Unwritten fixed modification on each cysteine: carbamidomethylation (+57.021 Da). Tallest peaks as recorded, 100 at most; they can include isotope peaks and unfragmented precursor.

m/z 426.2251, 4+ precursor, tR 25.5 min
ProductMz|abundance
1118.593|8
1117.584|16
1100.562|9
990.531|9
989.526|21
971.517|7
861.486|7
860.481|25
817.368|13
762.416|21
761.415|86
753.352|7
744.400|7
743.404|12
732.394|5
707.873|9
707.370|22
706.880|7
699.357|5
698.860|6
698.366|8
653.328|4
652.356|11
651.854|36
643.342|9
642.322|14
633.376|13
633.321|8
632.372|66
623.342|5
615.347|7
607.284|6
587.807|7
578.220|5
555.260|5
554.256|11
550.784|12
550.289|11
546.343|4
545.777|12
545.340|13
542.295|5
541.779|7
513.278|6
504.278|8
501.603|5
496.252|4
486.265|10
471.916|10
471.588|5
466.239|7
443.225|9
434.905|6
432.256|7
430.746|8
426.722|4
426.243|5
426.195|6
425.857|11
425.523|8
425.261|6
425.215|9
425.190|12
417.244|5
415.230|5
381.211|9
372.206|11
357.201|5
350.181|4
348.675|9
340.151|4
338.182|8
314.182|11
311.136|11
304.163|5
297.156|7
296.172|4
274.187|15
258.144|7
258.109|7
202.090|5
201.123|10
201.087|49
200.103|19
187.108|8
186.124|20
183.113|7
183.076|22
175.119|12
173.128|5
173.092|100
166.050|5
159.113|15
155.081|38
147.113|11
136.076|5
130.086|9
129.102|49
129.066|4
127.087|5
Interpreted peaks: 147.113 y1, 432.256 y3, 545.340 y4, 632.372 y5, 761.415 y6, 381.211 y6^2, 860.481 y7, 430.746 y7^2, 989.526 y8, 1117.584 y9, 623.342 y10^2, 651.854 y11^2, 434.905 y11^3, 201.087 b2, 129.102 y1-18, 130.086 y1-17, 258.144 y2-18, 415.230 y3-17, 615.347 y5-17, 743.404 y6-18, 372.206 y6-18^2, 971.517 y8-18, 486.265 y8-18^2, 1100.562 y9-17, 550.289 y9-18^2, 550.784 y9-17^2, 643.342 y11-17^2, 706.880 y12-18^2, 707.370 y12-17^2, 183.076 b2-18, 173.092 a2, 173.128 int. SL-28, 183.113 int. SL-18, 186.124 int. GK, 200.103 int. AQ, 201.123 int. SL, 258.109 int. QE, 314.182 int. QGK, 443.225 int. GKQE, 202.090 b2+i, 546.343 y4+i, 633.376 y5+i, 652.356 y11^2+i, 707.873 y12-17^2+i, 762.416 y6+i, 861.486 y7+i, 990.531 y8+i, 1118.593 y9+i
Possible peptides:
#1 AEAQGKQEVESLREK, 0.99
Formula: C70H120N22O27
Calculated mass: 1700.8693 Da
Precursor error: +1.2 ppm
Share of listed intensity explained: 67%
Backbone bonds with an ion: 11 of 14
Organism: Homo sapiens

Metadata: Sample: Homo sapiens. Sample details: clinical group: histologically normal; time: adult; material: frontal cortex; extract: basic reversed-phase peptide fractionation; method: basic reversed-phase fractionation, LTQ Orbitrap Elite; fraction: 03. The protease here was trypsin. These are HCD spectra.